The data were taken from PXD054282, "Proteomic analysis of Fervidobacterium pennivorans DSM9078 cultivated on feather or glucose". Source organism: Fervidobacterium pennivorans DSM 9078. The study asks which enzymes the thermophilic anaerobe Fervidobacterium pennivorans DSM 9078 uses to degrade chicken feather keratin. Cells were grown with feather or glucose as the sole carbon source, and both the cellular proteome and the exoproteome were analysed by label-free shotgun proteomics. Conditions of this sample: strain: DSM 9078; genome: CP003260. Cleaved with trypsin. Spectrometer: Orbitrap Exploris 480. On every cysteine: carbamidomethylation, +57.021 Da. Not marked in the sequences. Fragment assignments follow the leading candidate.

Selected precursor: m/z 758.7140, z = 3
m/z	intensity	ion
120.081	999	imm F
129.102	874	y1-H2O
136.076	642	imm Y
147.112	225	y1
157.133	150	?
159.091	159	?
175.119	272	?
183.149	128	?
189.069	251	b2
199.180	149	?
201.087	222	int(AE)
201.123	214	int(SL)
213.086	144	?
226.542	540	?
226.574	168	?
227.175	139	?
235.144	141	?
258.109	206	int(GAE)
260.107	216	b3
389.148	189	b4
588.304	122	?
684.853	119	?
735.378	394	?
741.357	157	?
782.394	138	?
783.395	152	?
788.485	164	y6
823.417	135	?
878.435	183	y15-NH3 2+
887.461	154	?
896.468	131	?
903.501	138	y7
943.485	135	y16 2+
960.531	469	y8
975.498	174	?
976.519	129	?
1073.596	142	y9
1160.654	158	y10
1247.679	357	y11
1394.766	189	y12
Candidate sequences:
#1 MGAEIQSYFSSLGDLCVLRK	99%
Modified residues: only the fixed ones
Elemental formula: C99H160N26O31S2
Theoretical neutral mass: 2273.1184 Da
Mass error: +0.8 ppm
Intensity explained: 61%
Cleavages seen: 11 of 19
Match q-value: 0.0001
Observed mass: 2273.120 Da
Residues whose order the peaks leave open: M1-G2, I5-Y8, L15-R19